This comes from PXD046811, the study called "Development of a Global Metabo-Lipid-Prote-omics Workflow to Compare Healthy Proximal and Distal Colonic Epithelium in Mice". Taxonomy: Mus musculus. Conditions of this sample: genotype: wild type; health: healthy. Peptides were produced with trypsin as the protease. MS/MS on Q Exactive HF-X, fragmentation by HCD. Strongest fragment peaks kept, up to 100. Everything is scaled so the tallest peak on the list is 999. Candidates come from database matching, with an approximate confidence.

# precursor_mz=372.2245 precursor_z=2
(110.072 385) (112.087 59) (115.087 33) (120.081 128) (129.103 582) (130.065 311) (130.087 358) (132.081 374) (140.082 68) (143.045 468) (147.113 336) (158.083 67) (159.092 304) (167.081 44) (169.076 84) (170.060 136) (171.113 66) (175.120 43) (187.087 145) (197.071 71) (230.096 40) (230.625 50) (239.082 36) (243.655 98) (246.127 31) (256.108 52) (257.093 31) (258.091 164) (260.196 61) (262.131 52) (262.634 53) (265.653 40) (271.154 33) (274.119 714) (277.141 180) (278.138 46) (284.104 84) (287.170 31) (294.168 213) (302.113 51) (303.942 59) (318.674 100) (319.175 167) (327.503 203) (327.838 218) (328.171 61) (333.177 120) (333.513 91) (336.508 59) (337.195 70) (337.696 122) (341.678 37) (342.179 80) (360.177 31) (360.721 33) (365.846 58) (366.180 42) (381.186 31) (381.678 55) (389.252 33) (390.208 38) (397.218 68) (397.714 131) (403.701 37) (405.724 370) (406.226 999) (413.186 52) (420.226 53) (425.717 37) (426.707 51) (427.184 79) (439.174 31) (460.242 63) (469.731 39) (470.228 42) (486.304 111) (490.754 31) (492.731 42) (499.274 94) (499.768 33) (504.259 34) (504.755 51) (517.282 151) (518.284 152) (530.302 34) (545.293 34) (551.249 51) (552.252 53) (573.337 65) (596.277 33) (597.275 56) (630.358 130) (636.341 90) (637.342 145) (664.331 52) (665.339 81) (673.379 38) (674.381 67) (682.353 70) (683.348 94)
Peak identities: y6 = 630.36; y4 = 486.30; y4^2 = 243.66; b2 = 171.11; y5 = 573.34; imm. R-17 = 112.09; y1 = 175.12; y3 = 389.25; y5^2 = 287.17
Peptide call: LGSPITR (highly likely)
Monoisotopic mass: 742.4337 Da
Intensity explained: 5%
Bond coverage: 5 of 6
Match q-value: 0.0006
Source protein: Chloride channel accessory 3B (Clca3b, E9PUL3)
Probably co-isolated: DWHRPC(+57.02)LK (3+, m/z 371.19): y1 = 147.11; y2 = 260.20; b2 = 302.11; y3 = 420.23; b3 = 439.17; y4 = 517.28; y5 = 673.38